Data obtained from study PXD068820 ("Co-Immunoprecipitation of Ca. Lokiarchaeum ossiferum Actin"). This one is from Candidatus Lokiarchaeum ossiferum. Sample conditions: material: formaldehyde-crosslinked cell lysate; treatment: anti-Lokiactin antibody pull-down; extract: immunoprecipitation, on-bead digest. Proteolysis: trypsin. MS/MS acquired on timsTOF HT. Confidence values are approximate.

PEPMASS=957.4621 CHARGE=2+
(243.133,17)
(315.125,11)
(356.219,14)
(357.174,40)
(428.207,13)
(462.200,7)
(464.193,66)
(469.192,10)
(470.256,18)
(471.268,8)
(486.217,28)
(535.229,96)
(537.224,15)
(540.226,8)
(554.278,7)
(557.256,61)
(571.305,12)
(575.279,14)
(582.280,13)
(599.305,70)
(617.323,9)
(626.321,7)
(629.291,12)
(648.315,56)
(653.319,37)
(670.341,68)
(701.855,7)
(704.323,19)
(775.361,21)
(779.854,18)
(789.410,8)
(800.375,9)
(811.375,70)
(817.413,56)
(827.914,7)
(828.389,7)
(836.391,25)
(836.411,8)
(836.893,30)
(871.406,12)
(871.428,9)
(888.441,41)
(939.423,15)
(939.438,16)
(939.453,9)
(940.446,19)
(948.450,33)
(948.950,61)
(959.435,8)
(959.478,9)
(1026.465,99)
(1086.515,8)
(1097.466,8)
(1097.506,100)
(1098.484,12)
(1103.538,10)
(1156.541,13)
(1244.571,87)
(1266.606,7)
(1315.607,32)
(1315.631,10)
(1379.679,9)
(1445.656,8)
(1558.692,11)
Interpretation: IEINEAFASQYLAC[+57.0215]ER [99%]
Elemental formula: C83H128N22O28S
Calculated mass: 1912.8989 Da
Mass error: +5.6 ppm
Share of listed intensity explained: 79%
Protein: 3-ketoacyl-CoA thiolase (NEF87_001581, A0ABY6HP46)
Observed mass: 1912.910 Da
Peak annotations:
243.133  b2
356.219  b3
357.174  internal EIN
462.200  internal NEAF
464.193  y3
470.256  b4
486.217  internal EINE
535.229  y4
571.305  a5
582.280  b5-NH3
599.305  b5
648.315  y5
653.319  b6-NH3
670.341  b6
779.854  y13++
789.410  a7
800.375  b7-NH3
811.375  y6
817.413  b7
836.391  y14++
836.893  y14++ isotope
871.428  b8-NH3
888.441  b8
939.438  y7
940.446  y7 isotope
948.450  precursor-H2O++
948.950  precursor-NH3++
1026.465  y8
1086.515  b10-NH3
1097.506  y9
1103.538  b10
1244.571  y10
1266.606  b11
1315.607  y11
1379.679  b12
1558.692  y13